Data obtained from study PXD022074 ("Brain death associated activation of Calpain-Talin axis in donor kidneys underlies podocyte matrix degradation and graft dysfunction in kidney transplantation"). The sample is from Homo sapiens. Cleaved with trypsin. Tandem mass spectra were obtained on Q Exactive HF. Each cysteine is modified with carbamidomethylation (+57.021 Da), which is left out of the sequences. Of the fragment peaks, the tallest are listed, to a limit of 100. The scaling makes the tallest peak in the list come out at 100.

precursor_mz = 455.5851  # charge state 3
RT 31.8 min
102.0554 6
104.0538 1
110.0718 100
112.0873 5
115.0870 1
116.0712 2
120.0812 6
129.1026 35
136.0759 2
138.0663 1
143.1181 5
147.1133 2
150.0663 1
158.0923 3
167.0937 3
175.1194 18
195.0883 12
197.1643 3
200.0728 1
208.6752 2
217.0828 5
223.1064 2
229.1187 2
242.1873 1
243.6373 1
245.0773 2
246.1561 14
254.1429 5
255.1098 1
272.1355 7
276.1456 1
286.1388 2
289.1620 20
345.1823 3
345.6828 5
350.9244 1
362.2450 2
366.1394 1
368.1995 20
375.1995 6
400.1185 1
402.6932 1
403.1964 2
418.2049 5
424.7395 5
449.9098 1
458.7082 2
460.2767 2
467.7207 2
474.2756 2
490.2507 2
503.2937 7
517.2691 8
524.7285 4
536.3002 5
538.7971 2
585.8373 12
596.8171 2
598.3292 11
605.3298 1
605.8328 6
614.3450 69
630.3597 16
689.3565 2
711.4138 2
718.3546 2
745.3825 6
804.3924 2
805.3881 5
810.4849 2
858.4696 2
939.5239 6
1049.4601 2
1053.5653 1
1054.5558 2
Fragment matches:
ion	m/z
y1	175.1194
y2	289.1620
y3	418.2049
y4	517.2691
y5	630.3597
y6	745.3825
y7	858.4696
y9 2+	536.3002
y10 2+	585.8373
y11 2+	614.3450
b2	195.0883
b5 2+	254.1429
b7 2+	368.1995
b8 2+	424.7395
b9 2+	474.2756
b10 2+	538.7971
y1-NH3	158.0923
y2-NH3	272.1355
y11-NH3 2+	605.8328
b3-H2O	276.1456
b5-NH3	490.2507
a2	167.0937
precursor-NH3 3+	449.9098
int(ID)	229.1187
immonium E	102.0554
immonium H	110.0718
immonium R-NH3	112.0873
Suggested sequence: HGVGRIDIVENR 99%
Modified residues: none | Formula: C57H97N21O18 | Precursor mass error: +1.0 ppm | Intensity explained: 66% | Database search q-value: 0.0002